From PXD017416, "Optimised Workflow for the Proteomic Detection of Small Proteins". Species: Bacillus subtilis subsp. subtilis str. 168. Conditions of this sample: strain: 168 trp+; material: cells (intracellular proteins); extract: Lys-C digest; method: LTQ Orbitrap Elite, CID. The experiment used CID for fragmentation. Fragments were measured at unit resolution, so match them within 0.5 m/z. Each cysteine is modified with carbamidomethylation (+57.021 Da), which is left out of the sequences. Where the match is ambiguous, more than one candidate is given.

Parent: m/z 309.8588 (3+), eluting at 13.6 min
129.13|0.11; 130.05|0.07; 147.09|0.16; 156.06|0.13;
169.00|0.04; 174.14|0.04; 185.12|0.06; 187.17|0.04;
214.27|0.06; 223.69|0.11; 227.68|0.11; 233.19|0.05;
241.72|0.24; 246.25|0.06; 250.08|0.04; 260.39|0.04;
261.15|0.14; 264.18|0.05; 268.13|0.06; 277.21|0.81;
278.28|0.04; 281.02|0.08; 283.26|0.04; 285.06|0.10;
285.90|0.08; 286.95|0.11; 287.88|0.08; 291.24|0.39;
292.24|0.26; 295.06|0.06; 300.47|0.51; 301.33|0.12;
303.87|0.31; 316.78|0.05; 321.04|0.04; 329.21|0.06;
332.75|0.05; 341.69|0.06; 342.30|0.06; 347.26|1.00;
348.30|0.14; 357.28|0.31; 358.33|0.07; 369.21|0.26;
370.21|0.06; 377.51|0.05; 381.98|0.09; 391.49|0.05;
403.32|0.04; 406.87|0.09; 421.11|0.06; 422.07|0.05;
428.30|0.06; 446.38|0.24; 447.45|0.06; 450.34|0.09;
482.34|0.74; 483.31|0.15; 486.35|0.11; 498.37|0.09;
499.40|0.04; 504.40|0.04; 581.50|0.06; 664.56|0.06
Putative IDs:
* PRDIVTVK, probability 0.99
Mods: none | Theoretical neutral mass: 926.5549 Da | Mass error: -0.4 ppm | Explained intensity: 46% | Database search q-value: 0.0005 | Taxon: Bacillus subtilis | Precursor neutral mass: 926.555 Da | Order not shown by the fragments: P1-D3
Labelled peaks:
129.13|0.11 y1-H2O; 130.05|0.07 none; 147.09|0.16 y1; 156.06|0.13 none;
169.00|0.04 none; 174.14|0.04 none; 185.12|0.06 none; 187.17|0.04 none;
214.27|0.06 none; 223.69|0.11 y4 2+; 227.68|0.11 none; 233.19|0.05 none;
241.72|0.24 b4 2+; 246.25|0.06 y2; 250.08|0.04 none; 260.39|0.04 none;
261.15|0.14 none; 264.18|0.05 none; 268.13|0.06 none; 277.21|0.81 none;
278.28|0.04 none; 281.02|0.08 none; 283.26|0.04 none; 285.06|0.10 none;
285.90|0.08 none; 286.95|0.11 none; 287.88|0.08 none; 291.24|0.39 b5 2+;
292.24|0.26 none; 295.06|0.06 none; 300.47|0.51 none; 301.33|0.12 none;
303.87|0.31 p-H2O 3+; 316.78|0.05 none; 321.04|0.04 none; 329.21|0.06 none;
332.75|0.05 none; 341.69|0.06 b6 2+; 342.30|0.06 none; 347.26|1.00 y3;
348.30|0.14 none; 357.28|0.31 none; 358.33|0.07 none; 369.21|0.26 b3;
370.21|0.06 b3 M+1; 377.51|0.05 none; 381.98|0.09 none; 391.49|0.05 none;
403.32|0.04 none; 406.87|0.09 y7-H2O 2+; 421.11|0.06 none; 422.07|0.05 none;
428.30|0.06 none; 446.38|0.24 y4; 447.45|0.06 y4 M+1; 450.34|0.09 none;
482.34|0.74 b4; 483.31|0.15 b4 M+1; 486.35|0.11 none; 498.37|0.09 none;
499.40|0.04 none; 504.40|0.04 none; 581.50|0.06 b5; 664.56|0.06 none